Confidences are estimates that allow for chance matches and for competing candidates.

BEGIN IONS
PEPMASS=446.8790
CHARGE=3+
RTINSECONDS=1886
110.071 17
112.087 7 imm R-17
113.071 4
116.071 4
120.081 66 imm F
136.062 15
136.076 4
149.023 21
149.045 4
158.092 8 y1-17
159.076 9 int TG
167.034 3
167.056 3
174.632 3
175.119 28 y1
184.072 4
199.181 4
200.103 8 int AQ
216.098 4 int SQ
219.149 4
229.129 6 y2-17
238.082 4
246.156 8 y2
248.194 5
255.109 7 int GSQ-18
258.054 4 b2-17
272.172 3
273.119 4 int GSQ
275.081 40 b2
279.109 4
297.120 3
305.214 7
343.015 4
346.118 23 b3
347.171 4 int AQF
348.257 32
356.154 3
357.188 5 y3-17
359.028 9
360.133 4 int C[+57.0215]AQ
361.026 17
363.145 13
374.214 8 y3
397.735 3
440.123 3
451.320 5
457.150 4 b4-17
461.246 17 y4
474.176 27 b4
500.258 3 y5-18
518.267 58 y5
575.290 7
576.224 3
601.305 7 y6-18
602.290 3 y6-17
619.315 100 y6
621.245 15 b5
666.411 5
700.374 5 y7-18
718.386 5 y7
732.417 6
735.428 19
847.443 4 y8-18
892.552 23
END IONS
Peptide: NC[+57.0215]AQFVTGSQAR, probability 0.99
Modifications: carbamidomethylation on C2; Molecular formula: C54H87N19O19S; Explained intensity: 65%; Bond coverage: 10 of 11; Protein: ATP synthase peripheral stalk subunit d, mitochondrial (Atp5pd, P31399); Residues: 100-111; Protein's organism: Rattus norvegicus; Measured neutral mass: 1337.615 Da; Stretches of unproven order: N1-C2

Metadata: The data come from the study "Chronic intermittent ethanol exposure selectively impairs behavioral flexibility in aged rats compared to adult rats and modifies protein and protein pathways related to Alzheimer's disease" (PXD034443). The sample originates from Rattus norvegicus. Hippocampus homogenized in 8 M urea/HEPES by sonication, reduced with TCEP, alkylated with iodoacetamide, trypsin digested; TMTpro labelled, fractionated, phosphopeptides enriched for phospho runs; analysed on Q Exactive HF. Digestion protease: trypsin. These spectra were measured on Q Exactive HF.